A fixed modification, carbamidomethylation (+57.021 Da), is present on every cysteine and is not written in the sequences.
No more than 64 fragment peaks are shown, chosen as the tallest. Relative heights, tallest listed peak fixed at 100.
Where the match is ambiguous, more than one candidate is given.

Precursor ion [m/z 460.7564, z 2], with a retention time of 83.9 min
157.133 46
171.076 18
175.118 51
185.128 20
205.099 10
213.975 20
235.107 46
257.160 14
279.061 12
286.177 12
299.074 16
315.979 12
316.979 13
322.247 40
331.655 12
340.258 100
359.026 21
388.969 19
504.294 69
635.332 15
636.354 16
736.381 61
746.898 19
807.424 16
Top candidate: LATMMVVR (very high)
Modified residues: none
Theoretical neutral mass: 919.4983 Da
Precursor error: -0.1 ppm
Backbone bonds with an ion: 5 of 7
Measured neutral mass: 919.498 Da
Residues whose order the peaks leave open: M5-V7
Explained peaks:
| m/z | ion |
|---|---|
| 157.133 | a2 |
| 175.118 | y1 |
| 185.128 | b2 |
| 257.160 | y2-NH3 |
| 286.177 | b3 |
| 504.294 | y4 |
| 635.332 | y5 |
| 736.381 | y6 |
| 807.424 | y7 |

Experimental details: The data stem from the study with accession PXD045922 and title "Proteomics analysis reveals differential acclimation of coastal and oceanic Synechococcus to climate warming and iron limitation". Conditions of this sample: organism: Synechococcus sp; material: cells; medium: Aquil synthetic seawater. Cleavage enzyme: trypsin. MS/MS acquired on Q Exactive.